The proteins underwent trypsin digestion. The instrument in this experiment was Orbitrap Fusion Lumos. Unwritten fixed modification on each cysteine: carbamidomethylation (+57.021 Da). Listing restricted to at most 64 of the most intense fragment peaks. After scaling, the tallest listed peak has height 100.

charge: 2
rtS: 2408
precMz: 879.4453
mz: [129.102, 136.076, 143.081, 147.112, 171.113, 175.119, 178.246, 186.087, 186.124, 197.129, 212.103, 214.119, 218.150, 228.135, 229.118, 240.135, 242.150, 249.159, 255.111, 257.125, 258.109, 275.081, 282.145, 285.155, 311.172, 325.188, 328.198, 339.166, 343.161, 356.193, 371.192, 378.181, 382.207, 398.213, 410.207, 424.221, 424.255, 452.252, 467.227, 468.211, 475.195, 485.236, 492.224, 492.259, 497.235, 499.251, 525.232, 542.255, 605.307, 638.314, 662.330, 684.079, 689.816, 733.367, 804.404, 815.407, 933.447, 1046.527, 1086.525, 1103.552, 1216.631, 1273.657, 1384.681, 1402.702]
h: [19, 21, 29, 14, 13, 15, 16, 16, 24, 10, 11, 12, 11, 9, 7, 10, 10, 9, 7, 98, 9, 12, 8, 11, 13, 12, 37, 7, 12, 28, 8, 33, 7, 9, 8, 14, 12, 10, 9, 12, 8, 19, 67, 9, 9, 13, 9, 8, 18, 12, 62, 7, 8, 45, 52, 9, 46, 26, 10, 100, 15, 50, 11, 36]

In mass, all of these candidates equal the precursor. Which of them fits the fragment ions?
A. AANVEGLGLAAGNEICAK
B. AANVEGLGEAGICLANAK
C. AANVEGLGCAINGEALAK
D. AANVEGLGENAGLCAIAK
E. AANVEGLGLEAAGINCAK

E, that is, AANVEGLGLEAAGINCAK.

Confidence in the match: 99%
Fragment annotation:
129.102 y1-H2O
143.081 b2
147.112 y1
171.113 internal-GL
186.087 internal-AN
186.124 internal-NV-CO
214.119 internal-NV
218.150 y2
228.135 internal-IN
229.118 internal-VE
242.150 internal-AGI
257.125 b3
275.081 internal-NC
285.155 internal-ANV
328.198 a4
339.166 b4-NH3
343.161 internal-NVE
356.193 b4
371.192 internal-GLEA
378.181 y3
467.227 y9++
468.211 b5-NH3
475.195 y4-NH3
485.236 b5
492.224 y4
525.232 b6-NH3
542.255 b6
605.307 y5
638.314 b7-NH3
662.330 y6
733.367 y7
804.404 y8
933.447 y9
1046.527 y10
1086.525 y11-NH3
1103.552 y11
1216.631 y12
1273.657 y13
1384.681 y14-H2O
1402.702 y14